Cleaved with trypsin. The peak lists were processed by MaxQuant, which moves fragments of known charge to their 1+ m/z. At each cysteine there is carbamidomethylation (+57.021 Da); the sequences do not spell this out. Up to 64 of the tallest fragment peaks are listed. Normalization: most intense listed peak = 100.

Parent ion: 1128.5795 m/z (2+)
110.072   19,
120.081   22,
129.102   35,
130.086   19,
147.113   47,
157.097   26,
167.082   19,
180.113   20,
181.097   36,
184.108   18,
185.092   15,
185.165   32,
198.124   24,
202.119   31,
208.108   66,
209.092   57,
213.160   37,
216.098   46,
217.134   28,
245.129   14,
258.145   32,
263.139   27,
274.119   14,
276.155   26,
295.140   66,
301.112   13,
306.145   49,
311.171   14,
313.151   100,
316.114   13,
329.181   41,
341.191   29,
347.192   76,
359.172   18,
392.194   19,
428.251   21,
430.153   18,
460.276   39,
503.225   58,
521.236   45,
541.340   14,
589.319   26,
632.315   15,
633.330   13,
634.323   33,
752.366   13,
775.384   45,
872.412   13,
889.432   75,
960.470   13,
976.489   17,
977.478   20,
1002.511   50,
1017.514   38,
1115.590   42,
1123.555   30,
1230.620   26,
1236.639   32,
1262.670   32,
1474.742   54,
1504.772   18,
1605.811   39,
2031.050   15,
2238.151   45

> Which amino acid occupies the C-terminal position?
Lysine, written K.

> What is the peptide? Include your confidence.
QPPSQITNQFLLNGEEIAEK
Chance of being right: 99%

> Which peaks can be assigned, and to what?
147.113  y1 +K
276.155  y2 +E
347.192  y3 +A
460.276  y4 +I
589.319  y5 +E
775.384  y7 +GE
889.432  y8 +N
1002.511  y9 +L
1115.590  y10 +L
1262.670  y11 +F
1504.772  y13 +NQ
1605.811  y14 +T
2031.050  y18
129.102  y1-18
130.086  y1-17
258.145  y2-18
329.181  y3-18
208.108  b2-18
209.092  b2-17
306.145  b3-17
392.194  b4-18
521.236  b5-17
633.330  b6-18
634.323  b6-17
976.489  b9-18
977.478  b9-17
1123.555  b10-18
1236.639  b11-18
198.124  a2
157.097  internal PS-28
167.082  internal PS-18
185.092  internal PS
216.098  internal SQ
295.140  internal PSQ-18
301.112  internal NGE
313.151  internal PSQ
316.114  internal GEE
120.081  immonium F

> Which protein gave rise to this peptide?
SFRICE_006550 (SFRICE_006550, A0A2H1W5C2, Spodoptera frugiperda), residues 447 to 466 (shared; other genes: 1).

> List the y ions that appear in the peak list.
y1, y2, y3, y4, y5, y7, y8, y9, y10, y11, y13, y14 and y18.

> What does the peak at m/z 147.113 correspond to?
The peak at m/z 147.113 is assigned to y1, which represents the last residue (K), charge 1+.

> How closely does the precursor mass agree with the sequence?
The calculated m/z comes out at 1128.5790, for an error of +0.5 ppm.